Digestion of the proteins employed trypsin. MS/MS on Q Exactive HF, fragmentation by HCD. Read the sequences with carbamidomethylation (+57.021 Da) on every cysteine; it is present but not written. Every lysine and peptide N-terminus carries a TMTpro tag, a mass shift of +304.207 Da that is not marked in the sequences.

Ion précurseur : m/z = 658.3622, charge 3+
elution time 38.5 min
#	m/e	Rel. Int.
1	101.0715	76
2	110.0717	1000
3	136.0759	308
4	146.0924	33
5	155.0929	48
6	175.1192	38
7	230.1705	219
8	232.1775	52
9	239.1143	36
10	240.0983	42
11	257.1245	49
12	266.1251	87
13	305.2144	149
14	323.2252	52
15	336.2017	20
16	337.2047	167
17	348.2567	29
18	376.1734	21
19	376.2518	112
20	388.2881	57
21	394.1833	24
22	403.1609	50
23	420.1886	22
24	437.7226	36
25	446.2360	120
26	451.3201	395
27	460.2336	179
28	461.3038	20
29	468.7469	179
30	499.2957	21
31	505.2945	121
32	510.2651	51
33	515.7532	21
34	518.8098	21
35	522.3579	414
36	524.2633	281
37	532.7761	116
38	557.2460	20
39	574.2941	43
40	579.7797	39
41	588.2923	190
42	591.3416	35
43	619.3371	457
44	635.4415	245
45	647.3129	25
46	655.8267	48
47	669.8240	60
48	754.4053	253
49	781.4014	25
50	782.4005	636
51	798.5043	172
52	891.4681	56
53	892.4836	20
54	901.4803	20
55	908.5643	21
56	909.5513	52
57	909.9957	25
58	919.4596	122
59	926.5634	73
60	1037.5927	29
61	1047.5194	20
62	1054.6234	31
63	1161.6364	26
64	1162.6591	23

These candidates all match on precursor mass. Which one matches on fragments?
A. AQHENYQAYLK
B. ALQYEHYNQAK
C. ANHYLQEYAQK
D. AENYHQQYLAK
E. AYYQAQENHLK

The peptide is AENYHQQYLAK (D). How many b and y ions does each candidate match? 7 for A, 3 for B, 2 for C, 16 for D and 3 for E.

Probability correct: 99%
Fragment ions:
- y1, 451.32
- y2, 522.36
- y3, 635.44
- y4, 798.50
- y5, 926.56
- y6, 1054.62
- b1, 376.25
- b2, 505.29
- b3, 619.34
- b4, 782.40
- b5, 919.46
- b5++, 460.23
- b6, 1047.52
- b6++, 524.26
- b7++, 588.29
- b8++, 669.82
- y6-NH3, 1037.59
- b6-NH3++, 515.75
- b7-NH3++, 579.78
- a1, 348.26
- a3, 591.34
- a4, 754.41
- a5, 891.47
- internal-QQ, 257.12
- internal-HQ, 266.13
- internal-HQQ, 394.18
- internal-QQY, 420.19
- internal-YHQQ, 557.25
- immonium Q, 101.07
- immonium H, 110.07
- immonium Y, 136.08
- cleaved tag, 305.21